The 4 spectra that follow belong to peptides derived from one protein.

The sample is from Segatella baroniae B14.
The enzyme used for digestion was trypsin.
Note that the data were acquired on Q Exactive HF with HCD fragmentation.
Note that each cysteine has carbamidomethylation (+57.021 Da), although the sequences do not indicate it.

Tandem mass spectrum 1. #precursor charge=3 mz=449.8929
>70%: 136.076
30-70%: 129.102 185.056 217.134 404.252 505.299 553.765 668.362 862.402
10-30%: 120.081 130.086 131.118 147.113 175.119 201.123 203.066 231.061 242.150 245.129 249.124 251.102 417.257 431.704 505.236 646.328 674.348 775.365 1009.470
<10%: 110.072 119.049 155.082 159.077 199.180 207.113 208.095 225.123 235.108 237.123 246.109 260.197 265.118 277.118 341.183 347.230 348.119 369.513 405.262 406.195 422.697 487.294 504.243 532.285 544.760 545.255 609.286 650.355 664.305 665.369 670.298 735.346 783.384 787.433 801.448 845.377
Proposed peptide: IQPFSENDKNR, 99%
Fragment assignments:
862.402	y(7)
553.765	y(9)++
120.081	immonium F
1009.470	y(8)
431.704	y(7)++
242.150	b(2)
646.328	y(5)
417.257	y(3)
505.236	y(8)++
175.119	y(1)
775.365	y(6)
225.123	b(2)-NH3
609.286	y(10)-NH3++
532.285	y(4)
545.255	y(9)-NH3++
544.760	y(9)-H2O++
845.377	y(7)-NH3
369.513	y(9)+++
422.697	y(7)-H2O++

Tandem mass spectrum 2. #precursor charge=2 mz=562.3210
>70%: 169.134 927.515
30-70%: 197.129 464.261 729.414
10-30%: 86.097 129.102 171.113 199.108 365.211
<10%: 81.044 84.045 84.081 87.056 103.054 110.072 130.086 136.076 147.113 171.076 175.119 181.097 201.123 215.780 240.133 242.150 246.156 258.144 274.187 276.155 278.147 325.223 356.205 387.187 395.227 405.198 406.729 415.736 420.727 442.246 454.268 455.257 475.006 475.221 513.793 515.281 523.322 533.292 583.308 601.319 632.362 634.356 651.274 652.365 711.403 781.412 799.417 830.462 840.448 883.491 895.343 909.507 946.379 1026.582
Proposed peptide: PVPTPVKEEK, 99%
Fragment assignments:
169.134	a(2)
927.515	y(8)
729.414	y(6)
197.129	b(2)
464.261	y(8)++
199.108	int(PT)
171.113	int(PT-CO)
365.211	y(6)++
129.102	y(1)-H2O
455.257	y(8)-H2O++
830.462	y(7)
909.507	y(8)-H2O
533.292	y(4)
325.223	int(PVK)
276.155	y(2)
84.081	immonium K-NH3
652.365	int(PTPVKE)
147.113	y(1)
415.736	y(7)++
583.308	int(PVKEE)
454.268	int(PVKE)
711.403	y(6)-H2O
258.144	y(2)-H2O
513.793	y(9)++
395.227	b(4)
523.322	int(PTPVK)
405.198	y(3)
632.362	y(5)
1026.582	y(9)
130.086	y(1)-NH3
387.187	y(3)-H2O
356.205	y(6)-H2O++
84.045	immonium E-H2O
181.097	int(PT-H2O)
515.281	y(4)-H2O
406.729	y(7)-H2O++

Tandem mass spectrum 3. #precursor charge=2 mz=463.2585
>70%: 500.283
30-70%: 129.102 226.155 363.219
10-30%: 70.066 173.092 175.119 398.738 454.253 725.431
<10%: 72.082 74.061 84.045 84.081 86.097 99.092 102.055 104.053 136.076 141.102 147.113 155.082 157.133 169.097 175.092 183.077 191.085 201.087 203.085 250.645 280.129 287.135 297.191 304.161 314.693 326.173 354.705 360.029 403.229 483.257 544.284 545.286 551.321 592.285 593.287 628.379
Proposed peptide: EAPKPVER, 99%
Fragment assignments:
500.283	y(4)
226.155	int(PK)
363.219	y(6)++
454.253	precursor-H2O++
70.066	immonium P
173.092	a(2)
725.431	y(6)
175.119	y(1)
398.738	y(7)++
628.379	y(5)
183.077	b(2)-H2O
201.087	b(2)
314.693	y(5)++
84.081	immonium K-NH3
250.645	y(4)++
102.055	a(1)
483.257	y(4)-NH3
403.229	y(3)
304.161	y(2)
169.097	int(AP)
280.129	b(3)-H2O
141.102	int(AP-CO)
84.045	immonium E-H2O
354.705	y(6)-NH3++
297.191	int(APK)
72.082	immonium V
551.321	int(PKPVE)
287.135	y(2)-NH3
326.173	int(PVE)

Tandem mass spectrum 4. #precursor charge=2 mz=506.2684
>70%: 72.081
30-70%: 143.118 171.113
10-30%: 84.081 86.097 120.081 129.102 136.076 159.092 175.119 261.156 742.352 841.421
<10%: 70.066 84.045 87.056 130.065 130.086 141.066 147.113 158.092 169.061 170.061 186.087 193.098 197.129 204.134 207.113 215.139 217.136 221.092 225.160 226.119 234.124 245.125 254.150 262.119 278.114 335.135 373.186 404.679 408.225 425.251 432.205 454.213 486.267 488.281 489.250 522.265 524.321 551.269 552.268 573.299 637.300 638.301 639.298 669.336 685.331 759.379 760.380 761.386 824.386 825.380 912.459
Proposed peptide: VAVGYNFNK, 99%
Fragment assignments:
72.081	immonium V
143.118	a(2)
171.113	b(2)
742.352	y(6)
136.076	immonium Y
129.102	y(1)-H2O
841.421	y(7)
120.081	immonium F
84.081	immonium K-NH3
261.156	y(2)
408.225	y(3)
147.113	y(1)
335.135	int(GYN)
912.459	y(8)
522.265	y(4)
685.331	y(5)
87.056	immonium N
130.086	y(1)-NH3
262.119	int(NF)
278.114	int(YN)
221.092	int(GY)
193.098	int(GY-CO)
234.124	int(NF-CO)

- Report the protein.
  Major outer membrane protein OmpA (PBR_1963, D8DWD3).

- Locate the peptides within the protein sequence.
  VAVGYNFNK (62-70), EAPKPVER (239-246), PVPTPVKEEK (255-264), IQPFSENDKNR (356-366).

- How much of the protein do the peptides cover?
  Coverage by residue: 38 of 373 (10%).